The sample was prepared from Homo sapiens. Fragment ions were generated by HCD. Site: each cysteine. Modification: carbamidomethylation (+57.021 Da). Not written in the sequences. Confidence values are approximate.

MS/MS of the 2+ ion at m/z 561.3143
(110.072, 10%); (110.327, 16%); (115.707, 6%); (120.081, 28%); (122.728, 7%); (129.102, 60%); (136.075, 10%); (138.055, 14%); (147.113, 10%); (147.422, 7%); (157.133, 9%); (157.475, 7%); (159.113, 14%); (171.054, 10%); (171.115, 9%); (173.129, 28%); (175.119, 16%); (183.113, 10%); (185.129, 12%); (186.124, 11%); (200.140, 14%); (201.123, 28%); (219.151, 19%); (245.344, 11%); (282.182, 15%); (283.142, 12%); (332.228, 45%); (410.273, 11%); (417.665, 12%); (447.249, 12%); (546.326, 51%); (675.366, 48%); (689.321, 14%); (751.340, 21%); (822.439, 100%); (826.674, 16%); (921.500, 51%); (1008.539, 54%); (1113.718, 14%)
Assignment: ISVFEVDGKK [0.99]
Modifications: none; Molecular formula: C51H84N12O16; Calculated mass: 1120.6128 Da; Mass error: +1.1 ppm; Explained intensity: 65%; Species: Homo sapiens; Measured neutral mass: 1120.614 Da; Residues the ladder does not order: F4-E5, G8-K9
Peaks accounted for: Imm-F (120.081) | y1-H2O (129.102) | y1 (147.113) | a2 (173.129) | b2-H2O (183.113) | GK internal (186.124) | b2 (201.123) | b3-H2O (282.182) | y3 (332.228) | y4 (447.249) | y5 (546.326) | b6 (675.366) | y7 (822.439) | y8 (921.500) | y9 (1008.539)